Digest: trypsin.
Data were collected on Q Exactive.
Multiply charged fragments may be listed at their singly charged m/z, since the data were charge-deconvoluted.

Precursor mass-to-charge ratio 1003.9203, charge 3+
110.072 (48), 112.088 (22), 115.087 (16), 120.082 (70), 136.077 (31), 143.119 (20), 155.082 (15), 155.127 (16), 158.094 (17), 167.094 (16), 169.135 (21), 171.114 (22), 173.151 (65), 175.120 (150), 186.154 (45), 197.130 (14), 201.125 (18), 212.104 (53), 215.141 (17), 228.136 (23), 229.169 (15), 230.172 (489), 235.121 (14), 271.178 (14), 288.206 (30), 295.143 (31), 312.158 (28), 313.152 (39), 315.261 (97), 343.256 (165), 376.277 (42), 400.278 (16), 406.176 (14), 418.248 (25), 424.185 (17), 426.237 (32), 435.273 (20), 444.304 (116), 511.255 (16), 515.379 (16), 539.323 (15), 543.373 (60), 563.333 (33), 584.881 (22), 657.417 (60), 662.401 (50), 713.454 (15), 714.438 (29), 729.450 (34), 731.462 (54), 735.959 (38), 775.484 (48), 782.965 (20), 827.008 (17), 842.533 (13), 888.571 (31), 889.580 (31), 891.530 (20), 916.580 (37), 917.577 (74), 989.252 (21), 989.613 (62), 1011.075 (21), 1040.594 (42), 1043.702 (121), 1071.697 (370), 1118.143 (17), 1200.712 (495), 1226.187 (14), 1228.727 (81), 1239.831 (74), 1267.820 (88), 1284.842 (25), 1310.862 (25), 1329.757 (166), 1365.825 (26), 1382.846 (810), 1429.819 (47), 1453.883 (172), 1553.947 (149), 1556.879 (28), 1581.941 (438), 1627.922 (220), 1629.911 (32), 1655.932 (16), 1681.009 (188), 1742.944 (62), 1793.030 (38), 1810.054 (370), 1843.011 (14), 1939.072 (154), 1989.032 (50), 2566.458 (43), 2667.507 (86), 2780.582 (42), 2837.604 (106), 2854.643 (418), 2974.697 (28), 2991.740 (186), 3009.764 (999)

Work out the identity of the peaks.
{"175.120": "y1 +R", "288.206": "y2 +L", "435.273": "y3 +F", "563.333": "y4 +Q", "662.401": "y5 +V", "775.484": "y6 +L", "888.571": "y7 +L", "989.613": "y8 +T", "1200.712": "y10 +PN", "1329.757": "y11 +E", "1556.879": "y13 +QV", "1627.922": "y14 +A", "1742.944": "y15 +D", "1939.072": "y17 +PV", "2566.458": "y21", "2667.507": "y22 +T", "343.256": "b1 +[TMT6plex]-L", "444.304": "b2 +T", "543.373": "b3 +V", "657.417": "b4 +N", "714.438": "b5 +G", "1071.697": "b6 +K[TMT6plex]", "584.881": "b7^2 +P", "1267.820": "b8 +V", "1382.846": "b9 +D", "1453.883": "b10 +A", "1581.941": "b11 +Q", "1681.009": "b12 +V", "1810.054": "b13 +E", "1011.075": "b15^2 +PN", "1118.143": "b17^2 +TL", "158.094": "y1-NH3", "271.178": "y2-NH3", "418.248": "y3-NH3", "1365.825": "b9-NH3", "782.965": "b11-NH3^2", "1793.030": "b13-NH3", "315.261": "a1", "515.379": "a3", "1043.702": "a6", "1239.831": "a8", "1553.947": "a11", "3009.764": "p", "169.135": "int. PV-CO", "197.130": "int. PV", "201.125": "int. TV", "212.104": "int. PN", "215.141": "int. TL", "228.136": "int. QV", "295.143": "int. PNT-H2O", "312.158": "int. PVD", "313.152": "int. PNT", "426.237": "int. PNTL", "511.255": "int. PVDAQ", "539.323": "int. PNTLL", "112.088": "R-NH3 immonium", "120.082": "F immonium", "230.172": "tag ion", "889.580": "y7+i"}

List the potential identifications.
[TMT6plex]-LTVNGK[TMT6plex]PVDAQVEPNTLLVQFLR
Reliability: very high, 99%

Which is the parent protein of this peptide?
(2Fe-2S)-binding protein (coxS1, Q0KEI2), residues 7 to 29.